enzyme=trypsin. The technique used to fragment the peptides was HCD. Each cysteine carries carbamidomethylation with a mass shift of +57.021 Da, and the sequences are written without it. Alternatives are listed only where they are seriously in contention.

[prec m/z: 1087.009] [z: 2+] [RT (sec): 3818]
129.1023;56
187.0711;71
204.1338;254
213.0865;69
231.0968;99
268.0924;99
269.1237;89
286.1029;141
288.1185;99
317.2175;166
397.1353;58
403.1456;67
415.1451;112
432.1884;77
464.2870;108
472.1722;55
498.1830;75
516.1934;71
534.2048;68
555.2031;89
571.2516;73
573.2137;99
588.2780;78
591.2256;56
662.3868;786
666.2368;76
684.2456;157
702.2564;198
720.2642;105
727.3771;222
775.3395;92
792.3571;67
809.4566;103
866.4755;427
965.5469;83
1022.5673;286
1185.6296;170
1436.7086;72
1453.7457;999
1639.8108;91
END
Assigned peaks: 129.1023 y1-H2O, 187.0711 internal-GE, 204.1338 y2, 213.0865 internal-TE-H2O, 231.0968 internal-TE, 269.1237 internal-PGN, 286.1029 b3-H2O, 288.1185 internal-ETG, 317.2175 y3, 415.1451 b4-H2O, 432.1884 internal-PGNY, 464.2870 y4, 516.1934 b5-H2O, 534.2048 b5, 573.2137 b6-H2O, 588.2780 internal-PGNYGV, 591.2256 b6, 662.3868 y6, 702.2564 b7-H2O, 720.2642 b7, 727.3771 y14(2+), 809.4566 y7, 866.4755 y8, 965.5469 y9, 1022.5673 y10, 1185.6296 y11, 1436.7086 y14-NH3, 1453.7457 y14, 1639.8108 y16
ID: DSTETGEPGNYGVGFPTFLGK [near certain]
Explained intensity: 85%; Precursor neutral mass: 2172.003 Da; Order taken from the database: D1-T5, P8-N10, P16-T17, G20-K21